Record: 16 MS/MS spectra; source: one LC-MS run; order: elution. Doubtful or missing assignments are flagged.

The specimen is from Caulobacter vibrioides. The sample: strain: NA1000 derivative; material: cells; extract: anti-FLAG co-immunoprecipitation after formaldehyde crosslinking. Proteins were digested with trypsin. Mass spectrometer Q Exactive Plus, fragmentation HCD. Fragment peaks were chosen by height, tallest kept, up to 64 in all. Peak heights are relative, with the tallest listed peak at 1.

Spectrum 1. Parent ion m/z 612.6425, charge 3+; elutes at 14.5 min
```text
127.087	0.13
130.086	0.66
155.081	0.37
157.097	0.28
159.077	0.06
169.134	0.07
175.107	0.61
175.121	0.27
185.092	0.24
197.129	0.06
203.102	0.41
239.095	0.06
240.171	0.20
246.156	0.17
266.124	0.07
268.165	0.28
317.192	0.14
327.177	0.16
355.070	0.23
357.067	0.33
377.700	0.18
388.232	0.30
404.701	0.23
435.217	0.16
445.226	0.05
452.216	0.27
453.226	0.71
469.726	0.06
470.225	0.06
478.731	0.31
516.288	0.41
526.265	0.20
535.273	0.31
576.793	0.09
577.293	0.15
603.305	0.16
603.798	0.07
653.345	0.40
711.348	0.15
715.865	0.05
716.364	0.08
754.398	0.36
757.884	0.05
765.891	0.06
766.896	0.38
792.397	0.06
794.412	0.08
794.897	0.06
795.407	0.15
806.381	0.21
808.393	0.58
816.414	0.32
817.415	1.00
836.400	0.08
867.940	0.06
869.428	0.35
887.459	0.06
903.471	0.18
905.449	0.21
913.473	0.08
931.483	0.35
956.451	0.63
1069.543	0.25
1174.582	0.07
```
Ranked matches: unassigned

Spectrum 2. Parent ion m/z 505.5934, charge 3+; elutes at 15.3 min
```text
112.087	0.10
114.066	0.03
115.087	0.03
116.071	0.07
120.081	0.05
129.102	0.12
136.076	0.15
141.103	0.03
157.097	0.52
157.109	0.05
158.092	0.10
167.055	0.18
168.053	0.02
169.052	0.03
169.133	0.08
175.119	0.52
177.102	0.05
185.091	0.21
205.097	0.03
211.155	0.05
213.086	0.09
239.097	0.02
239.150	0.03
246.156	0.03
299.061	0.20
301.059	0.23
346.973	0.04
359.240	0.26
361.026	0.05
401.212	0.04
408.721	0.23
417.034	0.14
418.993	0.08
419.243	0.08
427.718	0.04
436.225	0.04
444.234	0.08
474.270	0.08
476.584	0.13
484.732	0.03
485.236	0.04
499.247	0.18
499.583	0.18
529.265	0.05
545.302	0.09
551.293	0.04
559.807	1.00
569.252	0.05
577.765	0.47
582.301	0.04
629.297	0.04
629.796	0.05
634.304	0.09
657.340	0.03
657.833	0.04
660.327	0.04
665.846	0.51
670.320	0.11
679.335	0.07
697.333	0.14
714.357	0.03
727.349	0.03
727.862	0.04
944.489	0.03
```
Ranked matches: {"RVYYDRDADLAR isolated at M+2": "99%"}
Mods: none
Matched intensity: 42%
Protein: Ketol-acid reductoisomerase (NADP(+)) (ilvC, B8GXW2)
Taxon: Caulobacter vibrioides
Peak annotations: 112.09 is imm R-NH3; 120.08 is b2-NH3++; 136.08 is imm Y; 157.11 is y1-H2O+; 158.09 is y1-NH3+; 175.12 is y1+; 239.15 is b2-NH3+; 246.16 is y2+; 359.24 is y3+; 408.72 is y7++; 419.24 is b3+; 474.27 is y4+; 484.73 is b7++; 485.24 is b7++ isotope; 499.25 is prec-NH3+++; 499.58 is prec-NH3+++ isotope; 545.30 is y5+; 569.25 is b9-NH3++; 577.77 is b9++; 582.30 is b4+; 629.30 is y10++; 629.80 is y10++ isotope; 634.30 is b10++; 660.33 is y6+; 670.32 is y11-NH3++; 697.33 is b5+

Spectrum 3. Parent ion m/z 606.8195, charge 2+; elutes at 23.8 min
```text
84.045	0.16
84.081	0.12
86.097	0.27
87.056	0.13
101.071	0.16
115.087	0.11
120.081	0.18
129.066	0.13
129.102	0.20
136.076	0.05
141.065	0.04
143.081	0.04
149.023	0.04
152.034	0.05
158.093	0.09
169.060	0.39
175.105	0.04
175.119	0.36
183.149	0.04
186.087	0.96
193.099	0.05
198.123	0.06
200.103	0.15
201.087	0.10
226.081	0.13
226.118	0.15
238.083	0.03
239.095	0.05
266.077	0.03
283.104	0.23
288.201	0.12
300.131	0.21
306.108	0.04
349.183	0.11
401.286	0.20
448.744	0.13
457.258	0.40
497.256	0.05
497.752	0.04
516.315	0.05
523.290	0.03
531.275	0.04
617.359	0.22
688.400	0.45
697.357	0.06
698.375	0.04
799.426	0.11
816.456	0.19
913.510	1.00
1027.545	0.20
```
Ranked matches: {"GQNPQATDLIR": "99%"}
Mods: none
Matched intensity: 78%
Protein: Soluble lytic murein transglycosylase SdpA (sdpA, A0A0H3C7P1)
Taxon: Caulobacter vibrioides
Peak annotations: 84.05 is imm Q-NH3; 86.10 is imm L/I; 87.06 is imm N; 101.07 is imm Q; 158.09 is a2+; 169.06 is b2-NH3+; 175.12 is y1+; 186.09 is b2+; 198.12 is int(PQ-CO); 200.10 is int(QA); 226.12 is int(PQ); 283.10 is b3-NH3+; 288.20 is y2+; 300.13 is b3+; 401.29 is y3+; 448.74 is y8-NH3++; 457.26 is y8++; 516.32 is y4+; 617.36 is y5+; 688.40 is y6+; 799.43 is y7-NH3+; 816.46 is y7+; 913.51 is y8+; 1027.55 is y9+

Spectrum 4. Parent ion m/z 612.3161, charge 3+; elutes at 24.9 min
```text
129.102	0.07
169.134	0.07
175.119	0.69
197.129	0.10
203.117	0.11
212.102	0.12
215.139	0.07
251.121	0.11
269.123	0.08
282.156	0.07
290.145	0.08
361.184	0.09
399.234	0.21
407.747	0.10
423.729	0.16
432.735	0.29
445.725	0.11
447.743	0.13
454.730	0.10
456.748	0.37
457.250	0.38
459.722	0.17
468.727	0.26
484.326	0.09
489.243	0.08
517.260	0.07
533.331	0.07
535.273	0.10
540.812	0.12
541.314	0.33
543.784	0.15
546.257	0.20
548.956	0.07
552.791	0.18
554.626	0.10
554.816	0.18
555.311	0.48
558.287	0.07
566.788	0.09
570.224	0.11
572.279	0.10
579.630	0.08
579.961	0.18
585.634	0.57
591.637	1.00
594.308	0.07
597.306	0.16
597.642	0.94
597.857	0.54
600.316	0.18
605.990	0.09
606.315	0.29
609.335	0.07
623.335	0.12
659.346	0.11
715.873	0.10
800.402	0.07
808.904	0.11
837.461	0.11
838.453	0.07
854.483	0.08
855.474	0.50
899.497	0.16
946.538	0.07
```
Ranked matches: {"EIRLERDPVITQADR plus an aluminium ion in place of three protons (+23.958 Da), site not determined": "90%"}
Protein: Soluble lytic murein transglycosylase SdpA (sdpA, A0A0H3C7P1)
Taxon: Caulobacter vibrioides
Peak annotations: 175.12 is y1+; 212.10 is b3++; 290.15 is y2+; 361.18 is y3+; 459.72 is b7-H2O++; 468.73 is b7++; 489.24 is y4+; 517.26 is b8++; 566.79 is b9++; 572.28 is y5-H2O+; 606.32 is prec-H2O+++; 623.34 is b10++; 899.50 is y8+

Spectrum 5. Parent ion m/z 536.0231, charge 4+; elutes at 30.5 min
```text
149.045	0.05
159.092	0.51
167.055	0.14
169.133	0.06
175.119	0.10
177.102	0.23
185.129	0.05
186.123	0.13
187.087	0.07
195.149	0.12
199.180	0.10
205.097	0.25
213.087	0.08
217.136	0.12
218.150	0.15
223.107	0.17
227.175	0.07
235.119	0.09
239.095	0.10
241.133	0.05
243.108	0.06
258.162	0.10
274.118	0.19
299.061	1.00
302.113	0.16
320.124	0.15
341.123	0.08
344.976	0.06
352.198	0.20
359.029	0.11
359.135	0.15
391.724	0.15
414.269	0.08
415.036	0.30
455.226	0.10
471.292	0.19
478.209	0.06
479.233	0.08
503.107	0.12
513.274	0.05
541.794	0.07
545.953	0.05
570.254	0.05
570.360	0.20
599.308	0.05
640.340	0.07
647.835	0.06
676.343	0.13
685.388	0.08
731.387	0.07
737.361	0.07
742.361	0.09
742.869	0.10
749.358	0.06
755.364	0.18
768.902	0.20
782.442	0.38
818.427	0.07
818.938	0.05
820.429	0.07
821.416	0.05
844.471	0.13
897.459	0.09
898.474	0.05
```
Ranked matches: {"FGDWVGKGPN(+0.98)GKDPDVGPVAK": "98%"}
Mods: deamidation on N10
Matched intensity: 40%
Protein: Peptidase, M16 family (CCNA_02721, A0A0H3CCX1)
Taxon: Caulobacter vibrioides
Peak annotations: 159.09 is imm W; 177.10 is a2+; 187.09 is b2-H2O+; 205.10 is b2+; 218.15 is y2+; 302.11 is b3-H2O+; 320.12 is b3+; 359.14 is int(GDW); 391.72 is y8++; 414.27 is y4+; 471.29 is y5+; 541.79 is y11++; 570.36 is y6+; 599.31 is y12++; 647.84 is y13++; 676.34 is y14++; 685.39 is y7+; 731.39 is y15-H2O++; 768.90 is y16++; 782.44 is y8+; 897.46 is y9+

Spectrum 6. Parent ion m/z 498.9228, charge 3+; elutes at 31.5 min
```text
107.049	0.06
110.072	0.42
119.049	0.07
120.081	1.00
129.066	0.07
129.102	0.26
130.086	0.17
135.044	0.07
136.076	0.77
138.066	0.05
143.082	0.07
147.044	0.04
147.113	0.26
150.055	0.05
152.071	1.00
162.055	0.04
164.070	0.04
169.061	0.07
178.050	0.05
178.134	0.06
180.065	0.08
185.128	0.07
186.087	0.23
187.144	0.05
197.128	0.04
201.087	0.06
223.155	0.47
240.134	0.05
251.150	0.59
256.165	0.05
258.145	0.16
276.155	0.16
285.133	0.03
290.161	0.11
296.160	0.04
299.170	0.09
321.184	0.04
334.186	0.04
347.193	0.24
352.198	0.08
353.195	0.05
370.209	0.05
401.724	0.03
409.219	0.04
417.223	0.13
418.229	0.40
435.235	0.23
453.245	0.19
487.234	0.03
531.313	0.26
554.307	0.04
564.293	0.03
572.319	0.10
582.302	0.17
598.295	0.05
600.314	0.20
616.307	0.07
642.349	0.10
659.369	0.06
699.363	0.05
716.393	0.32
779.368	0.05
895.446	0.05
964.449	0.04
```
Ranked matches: no reliable match

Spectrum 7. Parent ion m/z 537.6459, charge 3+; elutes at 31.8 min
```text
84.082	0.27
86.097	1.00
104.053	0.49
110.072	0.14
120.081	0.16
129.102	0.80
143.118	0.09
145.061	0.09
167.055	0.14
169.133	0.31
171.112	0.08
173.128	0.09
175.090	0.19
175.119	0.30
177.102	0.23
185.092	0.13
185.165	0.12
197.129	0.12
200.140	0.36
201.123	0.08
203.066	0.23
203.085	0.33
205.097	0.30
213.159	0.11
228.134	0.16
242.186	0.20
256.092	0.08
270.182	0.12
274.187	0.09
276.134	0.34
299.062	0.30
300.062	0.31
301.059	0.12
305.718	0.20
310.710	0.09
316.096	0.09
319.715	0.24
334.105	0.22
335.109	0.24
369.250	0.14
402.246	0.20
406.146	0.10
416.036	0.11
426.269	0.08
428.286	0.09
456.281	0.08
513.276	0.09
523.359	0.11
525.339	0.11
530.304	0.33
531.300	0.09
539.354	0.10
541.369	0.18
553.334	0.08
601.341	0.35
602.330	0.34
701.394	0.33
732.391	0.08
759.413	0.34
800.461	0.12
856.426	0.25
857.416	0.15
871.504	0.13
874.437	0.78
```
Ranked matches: {"IKIVSPVN(+0.98)GTAQNLR": "98%"}
Mods: deamidation on N8
Matched intensity: 40%
Protein: Membrane fusion protein (MFP) family protein (rsaE, A0A0H3C6E1)
Taxon: Caulobacter vibrioides
Peak annotations: 84.08 is imm K-NH3; 86.10 is imm L/I; 169.13 is b3-H2O++; 175.12 is y1+; 242.19 is b2+; 310.71 is b6-H2O++; 319.72 is b6++; 369.25 is b7++; 402.25 is y3+; 428.29 is int(KIVS); 513.28 is y4-NH3+; 523.36 is b5-H2O+; 530.30 is y4+; 541.37 is b5+; 601.34 is y5+; 759.41 is y7+; 856.43 is y8-H2O+; 857.42 is y8-NH3+; 874.44 is y8+

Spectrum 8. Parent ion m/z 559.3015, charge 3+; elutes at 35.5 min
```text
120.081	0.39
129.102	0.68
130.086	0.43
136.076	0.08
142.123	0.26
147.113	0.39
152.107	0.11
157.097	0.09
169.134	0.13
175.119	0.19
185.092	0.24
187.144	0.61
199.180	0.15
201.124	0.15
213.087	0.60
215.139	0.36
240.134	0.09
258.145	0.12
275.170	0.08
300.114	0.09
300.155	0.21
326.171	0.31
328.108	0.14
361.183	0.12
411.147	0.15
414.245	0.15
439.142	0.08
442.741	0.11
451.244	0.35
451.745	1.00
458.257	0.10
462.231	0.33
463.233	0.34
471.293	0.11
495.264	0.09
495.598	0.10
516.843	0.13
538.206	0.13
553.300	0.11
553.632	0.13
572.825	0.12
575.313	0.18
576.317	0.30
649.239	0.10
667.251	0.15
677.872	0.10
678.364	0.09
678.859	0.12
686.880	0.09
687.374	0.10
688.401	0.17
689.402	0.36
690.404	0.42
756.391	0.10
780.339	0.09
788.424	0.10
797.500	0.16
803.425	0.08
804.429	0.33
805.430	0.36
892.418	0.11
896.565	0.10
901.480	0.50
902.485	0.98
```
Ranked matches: {"VGEEVEIVGIRPVQK with an aluminium ion in place of three protons (+23.958 Da); the site is not settled": "90%"}
Protein: Elongation factor Tu (tufA, Q99QM0)
Taxon: Caulobacter vibrioides
Peak annotations: 129.10 is a2+; 130.09 is y1-NH3+; 147.11 is y1+; 157.10 is b2+; 258.15 is y2-NH3+; 275.17 is y2+; 411.15 is a4+; 439.14 is b4+; 471.29 is y4+; 538.21 is b5+; 553.30 is prec-H2O+++; 553.63 is prec-NH3+++; 649.24 is b6-H2O+; 667.25 is b6+; 756.39 is b14-H2O++; 780.34 is b7+; 797.50 is y7+; 896.57 is y8+

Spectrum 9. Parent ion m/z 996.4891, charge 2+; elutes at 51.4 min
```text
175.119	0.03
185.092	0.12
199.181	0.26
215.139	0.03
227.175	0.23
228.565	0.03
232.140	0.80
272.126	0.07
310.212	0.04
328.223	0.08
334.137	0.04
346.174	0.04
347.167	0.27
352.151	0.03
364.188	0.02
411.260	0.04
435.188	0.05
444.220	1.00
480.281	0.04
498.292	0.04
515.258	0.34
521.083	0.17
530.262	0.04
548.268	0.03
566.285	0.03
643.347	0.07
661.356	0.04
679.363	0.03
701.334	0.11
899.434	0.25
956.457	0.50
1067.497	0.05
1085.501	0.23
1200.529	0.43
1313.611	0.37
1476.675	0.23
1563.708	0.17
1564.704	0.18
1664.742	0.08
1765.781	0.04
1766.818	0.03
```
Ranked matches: {"LLTTSYLDEGPTWAPN(+0.98)GR": "99%"}
Mods: deamidation on N16
Matched intensity: 89%
Protein: Tol-Pal system protein TolB (tolB, Q9A3H4)
Taxon: Caulobacter vibrioides
Peak annotations: 175.12 is y1+; 199.18 is a2+; 215.14 is int(LT); 227.18 is b2+; 232.14 is y2+; 310.21 is b3-H2O+; 328.22 is b3+; 334.14 is int(TSY-H2O); 346.17 is int(SYL-H2O); 347.17 is y3+; 352.15 is int(TSY); 364.19 is int(SYL); 411.26 is b4-H2O+; 444.22 is y4+; 498.29 is b5-H2O+; 515.26 is y5+; 661.36 is b6-H2O+; 679.36 is b6+; 701.33 is y6+; 899.43 is y8+; 956.46 is y9+; 1067.50 is y10-H2O+; 1085.50 is y10+; 1200.53 is y11+; 1313.61 is y12+; 1476.68 is y13+; 1563.71 is y14+; 1564.70 is y14+ isotope; 1664.74 is y15+

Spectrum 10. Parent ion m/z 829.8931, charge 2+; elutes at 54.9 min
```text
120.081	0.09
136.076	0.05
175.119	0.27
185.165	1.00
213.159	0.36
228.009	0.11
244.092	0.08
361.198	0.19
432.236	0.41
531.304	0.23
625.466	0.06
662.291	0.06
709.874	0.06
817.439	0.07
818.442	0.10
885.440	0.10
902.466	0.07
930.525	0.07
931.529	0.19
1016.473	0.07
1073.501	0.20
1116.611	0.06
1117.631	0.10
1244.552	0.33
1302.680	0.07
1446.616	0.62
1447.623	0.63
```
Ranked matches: {"IVSDGNGMN(-17.03)AWVAWR": "65%"}
Peak annotations: 175.12 is y1+; 185.17 is a2+; 213.16 is b2+; 361.20 is y2+; 432.24 is y3+; 531.30 is y4+; 885.44 is y7+; 1016.47 is y8+; 1073.50 is y9+; 1244.55 is y11+; 1446.62 is y13+; 1447.62 is y13+ isotope

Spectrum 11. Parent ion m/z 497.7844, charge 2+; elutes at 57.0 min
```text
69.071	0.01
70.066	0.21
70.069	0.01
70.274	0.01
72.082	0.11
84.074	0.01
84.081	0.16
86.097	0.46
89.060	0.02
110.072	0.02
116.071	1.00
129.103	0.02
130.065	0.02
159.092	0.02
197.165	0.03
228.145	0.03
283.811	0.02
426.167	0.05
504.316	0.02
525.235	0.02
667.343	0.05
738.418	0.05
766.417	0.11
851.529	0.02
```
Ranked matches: {"KLYFDVIP": "45%"}
Peak annotations: 70.07 is imm P; 72.08 is imm V; 84.08 is imm K-NH3; 86.10 is imm L/I; 116.07 is y1+; 426.17 is int(YFD); 525.24 is int(YFDV); 667.34 is b5+; 738.42 is a6+; 766.42 is b6+

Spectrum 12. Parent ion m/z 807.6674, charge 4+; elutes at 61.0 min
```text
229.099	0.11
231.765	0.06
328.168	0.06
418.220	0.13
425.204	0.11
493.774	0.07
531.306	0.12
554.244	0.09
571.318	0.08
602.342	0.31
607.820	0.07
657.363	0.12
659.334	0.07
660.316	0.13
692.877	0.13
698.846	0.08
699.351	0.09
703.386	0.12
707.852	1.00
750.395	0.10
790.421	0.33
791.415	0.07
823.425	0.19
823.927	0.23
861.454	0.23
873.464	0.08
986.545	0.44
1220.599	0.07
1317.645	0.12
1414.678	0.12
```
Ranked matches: unknown

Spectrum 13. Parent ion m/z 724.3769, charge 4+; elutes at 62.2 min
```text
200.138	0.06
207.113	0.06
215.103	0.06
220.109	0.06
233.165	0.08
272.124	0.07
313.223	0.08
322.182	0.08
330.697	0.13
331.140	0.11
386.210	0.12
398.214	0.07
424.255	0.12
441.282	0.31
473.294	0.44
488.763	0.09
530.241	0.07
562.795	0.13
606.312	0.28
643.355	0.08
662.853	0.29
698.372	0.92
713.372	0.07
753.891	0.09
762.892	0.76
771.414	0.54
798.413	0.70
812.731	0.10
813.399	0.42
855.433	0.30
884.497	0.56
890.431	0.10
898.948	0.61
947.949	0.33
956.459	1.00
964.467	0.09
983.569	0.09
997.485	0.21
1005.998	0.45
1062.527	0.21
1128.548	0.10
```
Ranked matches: {"KIAQW(+15.99)QLVDSNAEALSFFELDAARR": "75%"}
Peak annotations: 215.10 is int(VD); 272.12 is int(AEA); 313.22 is b3+; 322.18 is b5++; 331.14 is int(QW(+15.99)); 386.21 is b6++; 424.26 is b4-NH3+; 441.28 is b4+; 473.29 is y4+; 562.80 is y9++; 606.31 is y10++; 643.36 is b5+; 662.85 is y11++; 698.37 is y12++; 753.89 is y13-H2O++; 762.89 is y13++; 771.41 is b6+; 798.41 is y14++; 855.43 is y15++; 884.50 is b7+; 890.43 is y16-NH3++; 898.95 is y16++; 947.95 is y17-NH3++; 956.46 is y17++; 983.57 is b8+; 997.49 is y18-NH3++; 1006.00 is y18++

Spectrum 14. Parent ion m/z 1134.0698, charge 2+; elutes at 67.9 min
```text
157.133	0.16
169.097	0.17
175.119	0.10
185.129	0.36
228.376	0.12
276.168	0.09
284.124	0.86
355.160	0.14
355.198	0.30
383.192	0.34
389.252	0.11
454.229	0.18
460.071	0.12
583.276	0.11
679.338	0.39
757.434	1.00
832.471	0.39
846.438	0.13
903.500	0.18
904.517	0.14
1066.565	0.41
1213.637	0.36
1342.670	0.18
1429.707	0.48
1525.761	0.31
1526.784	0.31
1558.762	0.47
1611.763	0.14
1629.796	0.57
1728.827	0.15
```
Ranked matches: {"ALAPADVAESEFYAGW(+15.99)IALTR": "70%"}
Peak annotations: 157.13 is a2+; 169.10 is int(AP); 175.12 is y1+; 185.13 is b2+; 276.17 is y2+; 284.12 is int(PAD); 355.16 is int(APAD); 383.19 is int(PADV); 389.25 is y3+; 454.23 is int(PADVA); 583.28 is int(PADVAE); 757.43 is y6-H2O+; 832.47 is y7+; 903.50 is y8+; 1066.57 is y9+; 1213.64 is y10+; 1342.67 is y11+; 1429.71 is y12+; 1558.76 is y13+; 1611.76 is y14-H2O+; 1629.80 is y14+; 1728.83 is y15+

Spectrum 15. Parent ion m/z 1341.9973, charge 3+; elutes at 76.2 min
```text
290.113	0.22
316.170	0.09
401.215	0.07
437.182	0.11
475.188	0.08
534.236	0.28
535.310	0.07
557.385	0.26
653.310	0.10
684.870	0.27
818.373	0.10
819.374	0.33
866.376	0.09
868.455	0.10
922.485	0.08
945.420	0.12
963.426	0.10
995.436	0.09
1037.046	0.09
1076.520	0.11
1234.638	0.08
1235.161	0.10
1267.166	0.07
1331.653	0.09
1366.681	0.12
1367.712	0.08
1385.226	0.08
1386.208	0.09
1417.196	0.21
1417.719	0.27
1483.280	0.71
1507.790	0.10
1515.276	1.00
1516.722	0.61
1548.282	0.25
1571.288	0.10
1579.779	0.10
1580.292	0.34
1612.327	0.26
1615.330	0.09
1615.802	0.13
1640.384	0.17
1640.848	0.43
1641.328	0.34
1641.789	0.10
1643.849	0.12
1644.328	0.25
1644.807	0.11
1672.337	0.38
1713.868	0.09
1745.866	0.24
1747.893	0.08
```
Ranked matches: {"MIAW(+31.99)FGGAEPVTAEGAM(+15.99)ALASAYQAIGQNPQATDLIRR": "40%"}
Peak annotations: 316.17 is b3+; 437.18 is int(AW(+31.99)F); 534.24 is b4+; 535.31 is y9++; 557.39 is y4+; 684.87 is y12++; 866.38 is b8+; 922.49 is y16++; 995.44 is b9+; 1037.05 is y19++; 1366.68 is y26++; 1417.20 is y27++; 1483.28 is y29-CH4SO++; 1515.28 is y29++; 1571.29 is y30-NH3++; 1579.78 is y30++; 1580.29 is y30++ isotope; 1615.33 is y31++; 1643.85 is y32++; 1672.34 is y33++; 1713.87 is y34-CH4SO++; 1745.87 is y34++

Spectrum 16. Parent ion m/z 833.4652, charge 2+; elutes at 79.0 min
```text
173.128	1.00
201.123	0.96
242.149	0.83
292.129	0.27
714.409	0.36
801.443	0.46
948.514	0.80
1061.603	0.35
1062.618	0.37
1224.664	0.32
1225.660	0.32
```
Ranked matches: {"TVLQYLFSPLRDTL": "90%"}
Mods: none
Matched intensity: 94%
Protein: Membrane fusion protein (MFP) family protein (rsaE, A0A0H3C6E1)
Taxon: Caulobacter vibrioides
Peak annotations: 173.13 is a2+; 201.12 is b2+; 242.15 is int(LQ); 292.13 is int(QY); 714.41 is y6+; 801.44 is y7+; 948.51 is y8+; 1061.60 is y9+; 1224.66 is y10+; 1225.66 is y10+ isotope